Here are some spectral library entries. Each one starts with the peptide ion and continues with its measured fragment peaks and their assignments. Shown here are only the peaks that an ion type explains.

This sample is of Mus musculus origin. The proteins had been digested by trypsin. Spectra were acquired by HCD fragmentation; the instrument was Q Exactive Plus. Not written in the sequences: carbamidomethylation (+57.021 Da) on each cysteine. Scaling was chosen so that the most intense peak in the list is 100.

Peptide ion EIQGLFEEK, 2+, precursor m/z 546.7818
84.045, 35.5% = imm E-H2O
84.081, 11.5% = imm K-NH3
86.097, 59.0% = imm L/I
101.071, 58.6% = imm Q
102.055, 9.2% = a1
120.081, 44.5% = imm F
129.102, 17.0% = y1-H2O
130.086, 9.3% = y1-NH3
147.112, 18.0% = y1
186.087, 6.1% = internal QG
215.138, 100.0% = a2
225.123, 22.9% = b2-H2O
242.149, 7.0% = internal IQ
243.133, 7.5% = b2
258.144, 25.2% = y2-H2O
276.155, 32.8% = y2
277.117, 18.7% = internal FE
299.171, 6.3% = internal IQG
318.180, 7.8% = internal GLF
353.181, 26.4% = b3-H2O
387.186, 27.2% = y3-H2O
405.197, 17.6% = y3
406.160, 8.7% = internal FEE
410.202, 29.2% = b4-H2O
416.713, 26.9% = y7-H2O 2+
552.265, 45.3% = y4
665.347, 10.4% = y5
722.370, 75.7% = y6
832.418, 9.8% = y7-H2O
833.403, 46.4% = y7-NH3
850.427, 18.2% = y7
Confidence: confident

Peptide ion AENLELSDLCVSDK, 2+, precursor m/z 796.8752
129.102, 23.9% = y1-H2O
130.086, 13.0% = y1-NH3
147.112, 25.5% = y1
173.092, 35.9% = a2
200.139, 34.1% = internal NL-CO
201.086, 50.0% = b2
201.123, 14.1% = internal LS
215.139, 26.7% = internal LE-CO
228.133, 28.5% = internal NL
243.133, 16.2% = internal LE
244.092, 12.2% = internal EN
315.129, 88.7% = b3
339.165, 12.3% = internal ENL-H2O
349.170, 48.9% = y3
357.177, 19.9% = internal ENL
400.220, 19.3% = a4
428.212, 24.3% = b4
448.241, 25.0% = y4
557.256, 12.3% = b5
608.268, 28.7% = y5
721.355, 34.9% = y6
836.377, 31.7% = y7
923.411, 96.4% = y8
1036.494, 100.0% = y9
1147.533, 15.3% = y10-H2O
1165.540, 78.1% = y10
1392.675, 11.7% = y12
Confidence: confident